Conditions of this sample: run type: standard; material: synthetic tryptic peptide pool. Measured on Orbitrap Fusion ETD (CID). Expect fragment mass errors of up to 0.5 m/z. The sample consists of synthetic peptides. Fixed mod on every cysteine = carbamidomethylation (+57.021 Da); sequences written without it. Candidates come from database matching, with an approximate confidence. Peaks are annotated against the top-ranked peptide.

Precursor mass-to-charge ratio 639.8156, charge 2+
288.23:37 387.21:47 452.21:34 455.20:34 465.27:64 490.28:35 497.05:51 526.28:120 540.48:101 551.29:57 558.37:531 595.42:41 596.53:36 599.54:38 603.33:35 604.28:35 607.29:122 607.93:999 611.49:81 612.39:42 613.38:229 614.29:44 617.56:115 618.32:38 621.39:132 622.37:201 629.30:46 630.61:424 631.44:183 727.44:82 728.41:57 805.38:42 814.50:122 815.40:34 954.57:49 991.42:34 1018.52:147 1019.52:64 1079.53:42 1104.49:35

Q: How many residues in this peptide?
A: Peptide length = 11 residues.

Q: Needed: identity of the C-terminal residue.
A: R (arginine).

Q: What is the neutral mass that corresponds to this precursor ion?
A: Result 1277.617 Da; calc: (m/z − 1.00728) × 2.

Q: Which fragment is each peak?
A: 288.23 = y2, 387.21 = y3, 465.27 = b4, 558.37 = y10(2+), 595.42 = y5-18, 613.38 = y5, 614.29 = y5 13C, 630.61 = p-18(2+), 727.44 = y6, 814.50 = y7, 815.40 = y7 13C, 991.42 = b9, 1018.52 = y9, 1019.52 = y9 13C, 1104.49 = b10

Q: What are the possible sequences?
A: YPGM[Oxidation]SNPEVIR [99%]

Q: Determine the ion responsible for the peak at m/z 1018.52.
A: m/z 1018.52 = y9; the last 9 residues (GMSNPEVIR), charge 1+.